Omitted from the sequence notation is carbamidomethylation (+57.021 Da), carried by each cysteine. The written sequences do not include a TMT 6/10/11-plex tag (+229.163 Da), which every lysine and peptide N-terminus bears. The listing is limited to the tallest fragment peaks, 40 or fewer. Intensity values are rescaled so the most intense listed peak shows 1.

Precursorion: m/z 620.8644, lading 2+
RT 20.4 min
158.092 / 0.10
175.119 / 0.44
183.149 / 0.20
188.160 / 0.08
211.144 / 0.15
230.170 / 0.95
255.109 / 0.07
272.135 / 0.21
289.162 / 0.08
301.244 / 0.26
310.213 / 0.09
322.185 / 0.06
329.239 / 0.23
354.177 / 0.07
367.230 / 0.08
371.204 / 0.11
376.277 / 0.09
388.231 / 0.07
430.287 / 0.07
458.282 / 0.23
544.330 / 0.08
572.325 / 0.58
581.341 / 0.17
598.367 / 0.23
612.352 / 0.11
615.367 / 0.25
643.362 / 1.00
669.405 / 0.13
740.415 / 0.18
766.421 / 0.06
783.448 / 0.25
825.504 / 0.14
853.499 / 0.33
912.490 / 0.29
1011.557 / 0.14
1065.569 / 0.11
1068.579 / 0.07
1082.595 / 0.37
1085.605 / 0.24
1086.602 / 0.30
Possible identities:
1. VENAPIVNR (high, 99%)
Elemental formula: C51[13C]4H94N15[15N]O16
Precursor error: +0.3 ppm
Matched intensity: 81%
Precursor neutral mass: 1239.714 Da
Annotation: y1 (175.119), y2 (289.162), y3 (388.231), y5 (598.367), y6 (669.405), y7 (783.448), y8 (912.490), b1 (329.239), b2 (458.282), b3 (572.325), b4 (643.362), b5 (740.415), b6 (853.499), y1-NH3 (158.092), y2-NH3 (272.135), y3-NH3 (371.204), y5-NH3 (581.341), y7-NH3 (766.421), a1 (301.244), a2 (430.287), a3 (544.330), a4 (615.367), a6 (825.504), p-NH3++ (612.352), PI-CO internal (183.149), PI internal (211.144), PIV internal (310.213), tag ion (230.170)

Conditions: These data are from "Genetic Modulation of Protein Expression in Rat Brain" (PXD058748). The sample is from Rattus norvegicus. Conditions of this sample: material: whole brain. Protease for the digest: trypsin. Which instrument and fragmentation? Orbitrap Fusion and HCD.